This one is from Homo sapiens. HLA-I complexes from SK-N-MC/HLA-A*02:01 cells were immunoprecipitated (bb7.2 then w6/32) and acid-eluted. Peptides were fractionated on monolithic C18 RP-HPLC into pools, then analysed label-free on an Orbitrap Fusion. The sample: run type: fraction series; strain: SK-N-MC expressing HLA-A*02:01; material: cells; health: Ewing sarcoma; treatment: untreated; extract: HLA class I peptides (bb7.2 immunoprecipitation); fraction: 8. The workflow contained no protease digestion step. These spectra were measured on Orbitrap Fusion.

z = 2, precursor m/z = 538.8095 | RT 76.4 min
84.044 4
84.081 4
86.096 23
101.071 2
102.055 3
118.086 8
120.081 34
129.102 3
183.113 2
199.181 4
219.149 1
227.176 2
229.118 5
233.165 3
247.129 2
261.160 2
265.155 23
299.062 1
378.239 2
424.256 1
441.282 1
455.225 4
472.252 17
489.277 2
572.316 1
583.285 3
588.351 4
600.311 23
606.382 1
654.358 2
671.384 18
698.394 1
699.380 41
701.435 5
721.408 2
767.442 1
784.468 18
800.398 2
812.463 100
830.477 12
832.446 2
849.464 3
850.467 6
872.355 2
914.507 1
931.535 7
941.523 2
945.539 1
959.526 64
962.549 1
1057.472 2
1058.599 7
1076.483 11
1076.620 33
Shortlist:
1. RLSDQVLFV (high)
Elemental formula: C49H81N13O14 | Calculated mass: 1075.6026 Da | Intensity explained: 75% | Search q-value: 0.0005 | From protein: Thioredoxin domain-containing protein 11 (TXNDC11, Q6PKC3) | Residues: 153-161 | Taxon: Homo sapiens | Precursor neutral mass: 1075.604 Da
Fragment matches:
y1	118.086
y2	265.155
y3	378.239
b4	472.252
b5	600.311
b6	699.380
b7	812.463
b8	959.526
b4-NH3	455.225
b5-NH3	583.285
b8-H2O	941.523
a5	572.316
a6	671.384
a7	784.468
a8	931.535
int(LF-CO)	233.165
int(LF)	261.160
immonium Q-NH3	84.044
immonium L/I	86.096
immonium Q	101.071
immonium F	120.081